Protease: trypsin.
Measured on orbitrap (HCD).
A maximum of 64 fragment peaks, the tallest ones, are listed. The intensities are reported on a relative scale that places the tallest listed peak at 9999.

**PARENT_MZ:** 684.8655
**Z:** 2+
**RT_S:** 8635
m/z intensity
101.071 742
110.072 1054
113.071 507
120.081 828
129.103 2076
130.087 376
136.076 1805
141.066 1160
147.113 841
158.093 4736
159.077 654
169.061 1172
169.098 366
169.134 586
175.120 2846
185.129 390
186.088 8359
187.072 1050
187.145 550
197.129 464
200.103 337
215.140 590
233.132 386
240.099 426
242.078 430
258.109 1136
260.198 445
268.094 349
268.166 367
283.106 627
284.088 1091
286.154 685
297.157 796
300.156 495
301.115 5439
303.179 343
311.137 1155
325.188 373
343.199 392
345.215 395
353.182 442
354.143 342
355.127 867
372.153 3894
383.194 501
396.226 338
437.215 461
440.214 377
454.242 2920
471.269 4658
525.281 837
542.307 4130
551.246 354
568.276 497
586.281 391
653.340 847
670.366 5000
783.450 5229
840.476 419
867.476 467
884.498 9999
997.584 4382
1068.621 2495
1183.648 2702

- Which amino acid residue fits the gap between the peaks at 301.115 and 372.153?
  They sit 71.038 apart, and that matches alanine (A) (residue mass 71.037).

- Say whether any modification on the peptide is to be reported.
  Nope.

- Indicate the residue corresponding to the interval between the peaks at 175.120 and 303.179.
  A gap of 128.059 fits glutamine (Q), residue mass 128.059.

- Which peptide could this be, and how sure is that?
  NADALTLQAPAQR
Conf.: 0.99
Not ruled out: none close

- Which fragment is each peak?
  175.120 (y1+), 303.179 (y2+), 471.269 (y4+), 542.307 (y5+), 670.366 (y6+), 783.450 (y7+), 884.498 (y8+), 997.584 (y9+), 1068.621 (y10+), 1183.648 (y11+), 186.088 (b2+), 301.115 (b3+), 372.153 (b4+), 586.281 (b6+), 286.154 (y2-NH3+), 454.242 (y4-NH3+), 525.281 (y5-NH3+), 653.340 (y6-NH3+), 867.476 (y8-NH3+), 169.061 (b2-NH3+), 283.106 (b3-H2O+), 284.088 (b3-NH3+), 354.143 (b4-H2O+), 355.127 (b4-NH3+), 568.276 (b6-H2O+), 158.093 (a2+), 159.077 (int AD-CO), 169.098 (int AP), 185.129 (int AL), 187.072 (int AD), 187.145 (int LT-CO), 197.129 (int LT-H2O), 200.103 (int QA), 215.140 (int LT), 258.109 (int ADA), 297.157 (int QAP), 300.156 (int DAL), 325.188 (int TLQ-H2O), 343.199 (int TLQ), 101.071 (immonium Q)